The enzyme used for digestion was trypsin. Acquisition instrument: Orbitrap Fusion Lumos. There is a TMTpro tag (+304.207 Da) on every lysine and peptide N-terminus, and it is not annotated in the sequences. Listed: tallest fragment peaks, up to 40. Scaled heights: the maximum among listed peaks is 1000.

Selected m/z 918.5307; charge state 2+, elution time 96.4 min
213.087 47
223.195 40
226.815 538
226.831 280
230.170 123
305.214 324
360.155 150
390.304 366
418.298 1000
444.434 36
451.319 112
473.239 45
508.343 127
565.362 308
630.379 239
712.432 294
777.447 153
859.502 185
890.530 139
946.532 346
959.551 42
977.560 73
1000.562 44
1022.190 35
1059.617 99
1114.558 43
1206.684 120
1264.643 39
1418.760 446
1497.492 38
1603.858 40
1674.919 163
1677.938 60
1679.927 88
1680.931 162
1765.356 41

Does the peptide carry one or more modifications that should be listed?
Negative.

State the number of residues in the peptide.
It contains 11 residues.

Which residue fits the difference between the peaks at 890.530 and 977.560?
The separation is 87.030, consistent with serine (S) at residue mass 87.032.

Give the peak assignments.
418.298: b1
1418.760: y10
390.304: a1
946.532: y6
305.214: cleaved tag
565.362: y3
712.432: y4
630.379: b3
859.502: y5
777.447: b4
360.155: int(PDF)
890.530: b5
508.343: y2
1206.684: y8
451.319: y1
1059.617: y7
977.560: b6
213.087: int(PD)
473.239: int(PDFL)
959.551: b6-H2O

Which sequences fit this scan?
LPDFLSFFGGK
Estimated confidence: 99%

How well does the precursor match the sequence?
Theoretical m/z 918.5312; mass error -0.5 ppm.

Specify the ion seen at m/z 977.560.
The m/z 977.560 peak is b6, meaning the first 6 residues (LPDFLS), charge 1+.

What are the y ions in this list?
y1, y2, y3, y4, y5, y6, y7, y8 and y10.

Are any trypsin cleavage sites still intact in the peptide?
No.